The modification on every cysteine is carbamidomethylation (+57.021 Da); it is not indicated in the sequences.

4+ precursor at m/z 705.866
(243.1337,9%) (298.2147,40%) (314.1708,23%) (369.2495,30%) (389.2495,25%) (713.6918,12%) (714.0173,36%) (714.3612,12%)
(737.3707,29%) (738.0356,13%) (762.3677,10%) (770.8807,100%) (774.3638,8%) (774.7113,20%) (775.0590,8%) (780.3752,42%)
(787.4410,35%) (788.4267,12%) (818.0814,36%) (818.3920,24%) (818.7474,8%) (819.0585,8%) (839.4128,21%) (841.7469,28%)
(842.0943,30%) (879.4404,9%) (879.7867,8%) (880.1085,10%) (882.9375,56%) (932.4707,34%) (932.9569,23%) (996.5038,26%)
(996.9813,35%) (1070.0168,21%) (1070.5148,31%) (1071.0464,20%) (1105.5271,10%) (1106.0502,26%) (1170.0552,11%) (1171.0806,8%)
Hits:
  ALLALEAFQVSHPCRQPDTPAELRT (99%)
PTMs: only the fixed ones; Molecular formula: C123H198N36O38S; Theoretical neutral mass: 2819.4388 Da; Share of listed intensity explained: 67%; Cleavages seen: 13 of 24; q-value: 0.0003; Organism: Rattus norvegicus
Labelled peaks: 243.13 is int. LE | 298.21 is b3 | 314.17 is int. ALE | 369.25 is b4 | 389.25 is y3 | 713.69 is y18+++ | 737.37 is y19+++ | 762.37 is y13-NH3++ | 770.88 is y13++ | 780.38 is y20+++ | 787.44 is y7 | 818.08 is y21+++ | 839.41 is y14++ | 841.75 is y22+++ | 879.44 is y23+++ | 882.94 is y15++ | 932.47 is y16++ | 996.50 is y17++ | 1070.02 is y18++ | 1070.51 is y18++ 13C | 1105.53 is y19++ | 1170.06 is y20++

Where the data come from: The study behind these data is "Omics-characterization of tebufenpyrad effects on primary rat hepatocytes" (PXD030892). Sampled organism(s): Rattus norvegicus. Experimental condition: treatment: vehicle (DMSO); dose: 0 µM (1% DMSO); time: 24 h. The sample was digested using trypsin. The mass spectrometer was Q Exactive.